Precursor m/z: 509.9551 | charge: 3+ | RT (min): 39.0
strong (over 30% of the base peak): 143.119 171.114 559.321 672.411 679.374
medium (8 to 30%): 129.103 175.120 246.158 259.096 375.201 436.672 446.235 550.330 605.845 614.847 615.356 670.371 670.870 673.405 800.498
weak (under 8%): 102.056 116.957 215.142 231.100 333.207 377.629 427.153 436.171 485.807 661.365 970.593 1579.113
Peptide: GLEEEGLKLLAEAR, confident, 99%
Modified residues: none
Calculated monoisotopic mass: 1526.8304 Da
Explained intensity: 79%
Backbone bonds with an ion: 11 of 13
Observed mass: 1526.843 Da
Residues whose order the peaks leave open: G1-L2, G6-L7
Ions assigned: immonium E = 102.06; a2 = 143.12; b2 = 171.11; y1 = 175.12; int EE-CO = 231.10; y2 = 246.16; int EE = 259.10; y3 = 375.20; y4 = 446.24; y9++ = 485.81; y10++ = 550.33; y5 = 559.32; y11-H2O++ = 605.85; y11++ = 614.85; y12-H2O++ = 670.37; y12-H2O++ M+1 = 670.87; y6 = 672.41; y12++ = 679.37; y7 = 800.50; y9 = 970.59

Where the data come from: Origin (species): Desulfofundulus sp. TPOSR. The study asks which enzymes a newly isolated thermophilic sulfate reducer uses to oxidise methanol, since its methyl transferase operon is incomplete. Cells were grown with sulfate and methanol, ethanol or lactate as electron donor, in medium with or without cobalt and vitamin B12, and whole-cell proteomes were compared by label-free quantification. Conditions of this sample: strain: TPOSR (DSM 110707); genome: GCF_011393055.1; material: cells; treatment: lactate (20 mM) as electron donor; time: mid-exponential phase. Peptides were generated by digestion with trypsin. The fragmentation method was HCD, and the measurements were made on Orbitrap Exploris 480.